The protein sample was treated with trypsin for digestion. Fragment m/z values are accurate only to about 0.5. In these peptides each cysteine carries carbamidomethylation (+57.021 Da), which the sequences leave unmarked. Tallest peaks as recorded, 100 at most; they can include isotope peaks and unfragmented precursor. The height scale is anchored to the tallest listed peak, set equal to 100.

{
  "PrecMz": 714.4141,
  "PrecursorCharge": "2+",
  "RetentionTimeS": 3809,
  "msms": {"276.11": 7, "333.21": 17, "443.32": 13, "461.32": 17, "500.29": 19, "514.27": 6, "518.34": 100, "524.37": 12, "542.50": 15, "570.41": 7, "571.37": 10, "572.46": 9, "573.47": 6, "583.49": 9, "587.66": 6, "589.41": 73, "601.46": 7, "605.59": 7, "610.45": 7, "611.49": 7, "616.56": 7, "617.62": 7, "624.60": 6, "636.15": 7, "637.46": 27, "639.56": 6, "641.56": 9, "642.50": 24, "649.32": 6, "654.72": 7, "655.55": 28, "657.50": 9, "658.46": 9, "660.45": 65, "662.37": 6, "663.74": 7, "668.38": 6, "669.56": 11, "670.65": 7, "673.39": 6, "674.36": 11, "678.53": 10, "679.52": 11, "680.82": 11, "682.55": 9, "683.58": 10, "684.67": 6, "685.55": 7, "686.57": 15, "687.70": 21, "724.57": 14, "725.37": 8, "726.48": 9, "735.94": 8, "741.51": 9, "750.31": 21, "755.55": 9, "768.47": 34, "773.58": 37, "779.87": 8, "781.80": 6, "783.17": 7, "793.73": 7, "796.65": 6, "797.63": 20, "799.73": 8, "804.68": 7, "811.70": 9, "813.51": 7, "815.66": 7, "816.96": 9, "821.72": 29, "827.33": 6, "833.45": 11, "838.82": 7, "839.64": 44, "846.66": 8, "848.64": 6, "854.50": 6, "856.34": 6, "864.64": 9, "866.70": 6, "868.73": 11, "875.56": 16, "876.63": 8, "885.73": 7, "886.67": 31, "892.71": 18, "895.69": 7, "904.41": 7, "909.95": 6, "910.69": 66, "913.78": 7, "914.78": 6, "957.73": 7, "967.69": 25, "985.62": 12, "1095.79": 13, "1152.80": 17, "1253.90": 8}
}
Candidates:
* SLEIVILAAGQGTR (prob. 99%)
PTMs: none
Calculated mass: 1426.8144 Da
Share of listed intensity explained: 52%
Backbone bonds with an ion: 10 of 13
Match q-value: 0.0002
Measured neutral mass: 1426.814 Da
Order not fixed by the main ion series: S1-I4
Peak identities: 333.21 y3, 461.32 y4, 518.34 y5, 589.41 y6, 660.45 y7, 773.58 y8, 886.67 y9, 985.62 y10, 443.32 b4, 542.50 b5, 655.55 b6, 768.47 b7, 839.64 b8, 910.69 b9, 967.69 b10, 1095.79 b11, 1152.80 b12, 1253.90 b13, 571.37 y6-18, 755.55 y8-18, 524.37 b5-18, 637.46 b6-18, 821.72 b8-18, 892.71 b9-18